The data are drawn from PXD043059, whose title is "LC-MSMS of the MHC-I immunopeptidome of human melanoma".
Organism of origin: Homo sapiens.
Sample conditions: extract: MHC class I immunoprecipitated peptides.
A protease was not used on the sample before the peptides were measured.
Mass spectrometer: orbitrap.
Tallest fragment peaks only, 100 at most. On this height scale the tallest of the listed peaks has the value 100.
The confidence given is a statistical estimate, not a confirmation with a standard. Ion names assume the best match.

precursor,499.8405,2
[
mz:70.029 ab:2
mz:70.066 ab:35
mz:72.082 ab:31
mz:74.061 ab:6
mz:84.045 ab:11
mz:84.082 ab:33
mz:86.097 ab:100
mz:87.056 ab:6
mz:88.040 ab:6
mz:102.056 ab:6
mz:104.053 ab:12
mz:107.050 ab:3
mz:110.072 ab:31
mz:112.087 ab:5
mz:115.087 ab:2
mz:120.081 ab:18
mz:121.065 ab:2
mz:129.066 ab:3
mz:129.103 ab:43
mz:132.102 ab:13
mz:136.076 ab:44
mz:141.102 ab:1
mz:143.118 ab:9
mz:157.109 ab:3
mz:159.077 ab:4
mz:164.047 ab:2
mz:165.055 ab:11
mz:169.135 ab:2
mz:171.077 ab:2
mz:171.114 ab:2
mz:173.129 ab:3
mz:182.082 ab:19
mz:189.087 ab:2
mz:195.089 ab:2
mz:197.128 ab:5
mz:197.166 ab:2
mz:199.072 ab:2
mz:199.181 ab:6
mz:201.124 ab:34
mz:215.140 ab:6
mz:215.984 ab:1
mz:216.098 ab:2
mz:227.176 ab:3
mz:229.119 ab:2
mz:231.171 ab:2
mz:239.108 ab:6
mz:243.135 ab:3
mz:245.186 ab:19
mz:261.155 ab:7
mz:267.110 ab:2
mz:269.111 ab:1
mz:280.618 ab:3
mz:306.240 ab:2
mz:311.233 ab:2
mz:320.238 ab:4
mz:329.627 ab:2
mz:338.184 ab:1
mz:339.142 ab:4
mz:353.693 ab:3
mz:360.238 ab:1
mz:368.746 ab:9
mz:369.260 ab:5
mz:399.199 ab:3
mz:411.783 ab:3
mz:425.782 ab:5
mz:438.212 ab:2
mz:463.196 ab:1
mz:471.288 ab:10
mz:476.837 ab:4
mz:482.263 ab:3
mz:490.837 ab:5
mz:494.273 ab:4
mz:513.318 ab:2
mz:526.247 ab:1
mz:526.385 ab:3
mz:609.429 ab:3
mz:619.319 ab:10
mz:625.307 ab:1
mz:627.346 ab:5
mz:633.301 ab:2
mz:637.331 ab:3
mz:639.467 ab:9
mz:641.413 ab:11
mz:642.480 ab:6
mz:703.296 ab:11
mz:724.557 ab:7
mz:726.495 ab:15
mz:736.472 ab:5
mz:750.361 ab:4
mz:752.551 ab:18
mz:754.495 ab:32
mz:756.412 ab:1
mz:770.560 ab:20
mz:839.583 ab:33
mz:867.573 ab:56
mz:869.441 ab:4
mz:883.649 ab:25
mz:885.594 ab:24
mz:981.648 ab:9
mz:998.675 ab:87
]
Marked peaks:
132.102 y1
245.186 y2
770.560 y6
883.649 y7
229.119 b2
513.318 b4
641.413 b5
754.495 b6
867.573 b7
227.176 y2-H2O
368.746 b6-H2O++
425.782 b7-NH3++
88.040 a1
201.124 a2
839.583 a7
490.837 p-H2O++
998.675 p
526.385 int LKRK
84.082 imm K-NH3
86.097 imm L/I
112.087 imm R-NH3
First choice: DLKRKILI (98%)
Modified residues: none
Monoisotopic mass: 997.6648 Da
Precursor error: +1.6 ppm
Share of listed intensity explained: 47%
Bonds covered: 6 of 7
From protein: 1-phosphatidylinositol 4,5-bisphosphate phosphodiesterase beta-4 (PLCB4, Q15147)
Location: 453-460
Neutral mass: 997.666 Da